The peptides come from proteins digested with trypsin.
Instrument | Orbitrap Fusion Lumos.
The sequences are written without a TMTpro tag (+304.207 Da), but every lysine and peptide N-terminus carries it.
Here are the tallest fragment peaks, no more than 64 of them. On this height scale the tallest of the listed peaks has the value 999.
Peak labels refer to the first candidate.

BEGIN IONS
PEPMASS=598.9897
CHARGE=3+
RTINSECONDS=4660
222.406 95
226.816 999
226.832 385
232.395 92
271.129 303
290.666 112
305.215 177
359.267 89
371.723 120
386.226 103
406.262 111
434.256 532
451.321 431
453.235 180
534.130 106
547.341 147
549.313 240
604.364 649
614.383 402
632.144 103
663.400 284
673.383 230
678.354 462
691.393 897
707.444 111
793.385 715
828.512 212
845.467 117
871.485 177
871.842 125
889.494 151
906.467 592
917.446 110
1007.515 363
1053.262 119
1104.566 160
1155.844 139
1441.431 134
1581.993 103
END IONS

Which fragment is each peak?
y4: 549.313
y5: 678.354
y6: 793.385
y7: 906.467
y8: 1007.515
y9: 1104.566
b1: 434.256
b2: 547.341
b3: 604.364
b4: 691.393
b6: 889.494
b4-H2O: 673.383
b6-H2O: 871.485
a1: 406.262
a4: 663.400
tag ion: 305.215

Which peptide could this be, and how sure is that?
{"ELGSPTLN[+0.9840]ENLFR": "99%"}

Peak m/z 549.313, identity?
The identity of the m/z 549.313 peak is y4: the last 4 residues (NLFR), charge 1+.

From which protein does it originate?
DNA-directed RNA polymerase subunit alpha (rpoA, Q6MJ36), residues 247 to 259.